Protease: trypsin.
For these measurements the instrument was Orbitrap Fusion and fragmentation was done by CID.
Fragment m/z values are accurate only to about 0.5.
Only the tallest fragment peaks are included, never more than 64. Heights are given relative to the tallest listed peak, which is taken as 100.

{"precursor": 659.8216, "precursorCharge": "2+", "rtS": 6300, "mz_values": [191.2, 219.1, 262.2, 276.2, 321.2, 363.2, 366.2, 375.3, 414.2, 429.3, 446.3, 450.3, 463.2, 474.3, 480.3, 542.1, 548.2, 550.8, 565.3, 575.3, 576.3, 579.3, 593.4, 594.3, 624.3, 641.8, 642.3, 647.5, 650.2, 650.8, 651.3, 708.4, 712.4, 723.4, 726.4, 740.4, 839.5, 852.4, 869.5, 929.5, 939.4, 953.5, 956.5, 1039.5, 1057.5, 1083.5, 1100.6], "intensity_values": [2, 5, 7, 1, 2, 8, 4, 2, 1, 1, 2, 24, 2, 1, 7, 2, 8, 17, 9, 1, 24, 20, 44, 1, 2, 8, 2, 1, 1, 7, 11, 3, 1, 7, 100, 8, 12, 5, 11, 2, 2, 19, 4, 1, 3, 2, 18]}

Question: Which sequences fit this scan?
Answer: AFFNIFESTSR
ID confidence: firm, 99%
Alternative assignments: none found

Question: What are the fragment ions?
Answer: a2 191.2; b2 219.1; y2 262.2; y3 363.2; b3 366.2; y4 450.3; b4-NH3 463.2; b4 480.3; y9 2+ 550.8; a5 565.3; b5-H2O 575.3; b5-NH3 576.3; y5 579.3; b5 593.4; b5 isotope 594.3; y10 2+ 624.3; parent-H2O 2+ 650.8; y6-H2O 708.4; b6-NH3 723.4; y6 726.4; b6 740.4; y7 839.5; b7-NH3 852.4; b7 869.5; b8-NH3 939.4; y8 953.5; b8 956.5; b9-H2O 1039.5; b9 1057.5; y9 1100.6

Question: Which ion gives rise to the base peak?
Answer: The annotation at m/z 726.4 is y6, which stands for the last 6 residues (FESTSR), charge 1+.

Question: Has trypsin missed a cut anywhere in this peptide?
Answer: No missed cleavages.

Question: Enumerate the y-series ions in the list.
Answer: y2, y3, y4, y5, y6, y7, y8, y9 and y10.